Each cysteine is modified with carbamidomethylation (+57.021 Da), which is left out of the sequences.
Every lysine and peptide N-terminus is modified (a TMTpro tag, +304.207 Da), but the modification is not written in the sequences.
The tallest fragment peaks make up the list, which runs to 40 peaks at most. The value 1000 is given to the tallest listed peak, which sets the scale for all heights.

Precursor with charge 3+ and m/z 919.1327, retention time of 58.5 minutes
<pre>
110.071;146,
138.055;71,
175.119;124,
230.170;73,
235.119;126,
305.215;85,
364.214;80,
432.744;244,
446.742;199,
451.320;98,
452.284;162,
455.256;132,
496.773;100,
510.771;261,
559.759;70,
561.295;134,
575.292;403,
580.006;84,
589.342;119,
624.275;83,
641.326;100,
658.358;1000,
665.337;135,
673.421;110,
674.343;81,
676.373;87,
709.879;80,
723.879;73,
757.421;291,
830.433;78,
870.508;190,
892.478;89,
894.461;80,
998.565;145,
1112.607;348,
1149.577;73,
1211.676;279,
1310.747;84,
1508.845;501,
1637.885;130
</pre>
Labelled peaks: 175.119 is y1, 561.295 is y5, 658.358 is y6, 757.421 is y7, 870.508 is y8, 998.565 is y9, 1112.607 is y10, 1211.676 is y11, 1310.747 is y12, 1508.845 is y14, 1637.885 is y15, 452.284 is b1, 589.342 is b2, 559.759 is b6++, 624.275 is b7++, 641.326 is y6-NH3, 892.478 is b5-H3PO4, 446.742 is b5-H3PO4++, 510.771 is b6-H3PO4++, 1149.577 is b7-H3PO4, 575.292 is b7-H3PO4++, 674.343 is b9-H3PO4++, 723.879 is b10-H3PO4++, 830.433 is b12-H3PO4++, 894.461 is b13-H3PO4++, 235.119 is PH internal, 110.071 is imm H, 305.215 is intact tag
Candidates, best first:
1) FHS[Phospho]PHQEPTVVNQIVPLSGER [0.99]
Modified residues: phosphorylation on S3 | Elemental formula: C113[13C]7H189N32[15N]2O38P | Intensity explained: 81% | Source protein: Poly(A) RNA polymerase GLD2 (TENT2, Q6PIY7) | Location: 93-113 | Protein's organism: Homo sapiens | Observed mass: 2754.376 Da

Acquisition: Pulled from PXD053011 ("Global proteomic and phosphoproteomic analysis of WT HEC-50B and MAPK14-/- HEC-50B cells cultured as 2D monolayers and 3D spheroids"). The biological material was derived from Homo sapiens. The sample: strain: HEC-50B; material: cells; time: 12 days culture; extract: phosphopeptides (Fe-NTA enrichment); mixed conditions: wild type and MAPK14 knockout, 2D monolayer and 3D spheroid; fraction: 2. Digestion protease: trypsin. Fragmentation was carried out by HCD, with Orbitrap Exploris 480 as the instrument.